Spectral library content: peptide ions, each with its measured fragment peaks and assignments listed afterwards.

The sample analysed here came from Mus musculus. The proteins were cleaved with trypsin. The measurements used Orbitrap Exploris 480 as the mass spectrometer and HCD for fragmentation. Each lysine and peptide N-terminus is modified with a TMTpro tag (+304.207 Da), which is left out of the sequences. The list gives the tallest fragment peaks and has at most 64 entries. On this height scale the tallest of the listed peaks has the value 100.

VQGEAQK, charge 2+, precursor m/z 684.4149
<pre>
- Mz 178.167 ab 4
- Mz 179.171 ab 4
- Mz 202.108 ab 3
- Mz 230.171 ab 9
- Mz 232.178 ab 8
- Mz 233.182 ab 23
- Mz 233.188 ab 4
- Mz 248.195 ab 4
- Mz 251.205 ab 4
- Mz 304.231 ab 4
- Mz 304.600 ab 3
- Mz 305.215 ab 30 ion whole tag
- Mz 315.132 ab 3 ion internal QGE
- Mz 376.289 ab 21 ion a1
- Mz 383.208 ab 2
- Mz 386.169 ab 3 ion internal QGEA
- Mz 388.290 ab 7
- Mz 404.284 ab 45 ion b1
- Mz 424.122 ab 3
- Mz 434.259 ab 3
- Mz 451.322 ab 31 ion y1
- Mz 478.331 ab 5
- Mz 479.329 ab 6
- Mz 532.239 ab 3
- Mz 532.344 ab 25 ion b2
- Mz 562.355 ab 4 ion y2-NH3
- Mz 579.382 ab 18 ion y2
- Mz 589.367 ab 4 ion b3
- Mz 602.299 ab 3
- Mz 650.419 ab 27 ion y3
- Mz 656.407 ab 3
- Mz 666.409 ab 7
- Mz 676.405 ab 3
- Mz 690.416 ab 6 ion a4
- Mz 718.409 ab 40 ion b4
- Mz 761.453 ab 7 ion y4-H2O
- Mz 775.377 ab 2
- Mz 779.462 ab 5 ion y4
- Mz 785.393 ab 3
- Mz 786.383 ab 4
- Mz 789.447 ab 23 ion b5
- Mz 836.485 ab 25 ion y5
- Mz 889.511 ab 5 ion a6
- Mz 904.473 ab 4
- Mz 917.507 ab 18 ion b6
- Mz 935.517 ab 8
- Mz 946.534 ab 7 ion y6-H2O
- Mz 947.516 ab 13 ion y6-NH3
- Mz 964.544 ab 29 ion y6
- Mz 975.513 ab 3
- Mz 1063.612 ab 10
- Mz 1135.649 ab 13
- Mz 1138.652 ab 3
- Mz 1188.672 ab 4
- Mz 1189.660 ab 13
- Mz 1190.659 ab 14
- Mz 1192.671 ab 6
- Mz 1194.674 ab 3
- Mz 1205.693 ab 13
- Mz 1206.687 ab 70
- Mz 1207.685 ab 100
- Mz 1211.781 ab 3
- Mz 1212.696 ab 14
- Mz 1235.684 ab 3
</pre>
ID confidence: 99%

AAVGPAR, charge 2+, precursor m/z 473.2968
<pre>
- Mz 120.081 ab 2
- Mz 142.098 ab 2
- Mz 155.082 ab 2
- Mz 157.109 ab 2 ion y1-H2O
- Mz 158.093 ab 10 ion y1-NH3
- Mz 169.098 ab 4
- Mz 175.120 ab 42 ion y1
- Mz 187.640 ab 2
- Mz 199.181 ab 2
- Mz 207.644 ab 2
- Mz 216.979 ab 2
- Mz 226.119 ab 2 ion internal GPA
- Mz 229.131 ab 2 ion y2-NH3
- Mz 230.171 ab 3
- Mz 233.181 ab 3
- Mz 244.130 ab 5
- Mz 257.162 ab 4
- Mz 305.215 ab 5 ion whole tag
- Mz 326.184 ab 7 ion y3-NH3
- Mz 338.237 ab 16
- Mz 343.210 ab 2 ion y3
- Mz 345.132 ab 5
- Mz 368.194 ab 2
- Mz 376.253 ab 3 ion b1
- Mz 383.206 ab 8 ion y4-NH3
- Mz 400.232 ab 5 ion y4
- Mz 442.275 ab 3
- Mz 447.290 ab 8 ion b2
- Mz 452.283 ab 2
- Mz 464.959 ab 6
- Mz 465.954 ab 3
- Mz 482.275 ab 3 ion y5-NH3
- Mz 499.301 ab 2 ion y5
- Mz 546.360 ab 7 ion b3
- Mz 555.360 ab 2
- Mz 562.298 ab 2
- Mz 563.295 ab 2
- Mz 570.338 ab 2 ion y6
- Mz 601.365 ab 13
- Mz 603.382 ab 13 ion b4
- Mz 611.334 ab 2
- Mz 641.375 ab 5
- Mz 644.409 ab 2
- Mz 655.376 ab 2
- Mz 672.403 ab 15
- Mz 695.386 ab 3
- Mz 713.409 ab 6
- Mz 716.418 ab 4
- Mz 720.365 ab 4
- Mz 725.417 ab 2
- Mz 743.476 ab 3 ion a6
- Mz 766.426 ab 3
- Mz 767.421 ab 13
- Mz 771.473 ab 2 ion b6
- Mz 772.433 ab 2
- Mz 773.440 ab 3
- Mz 783.450 ab 22
- Mz 784.448 ab 79
- Mz 785.447 ab 100
- Mz 790.466 ab 29
- Mz 812.443 ab 5
- Mz 813.442 ab 6
- Mz 814.446 ab 7
- Mz 819.462 ab 3
</pre>
ID confidence: 95%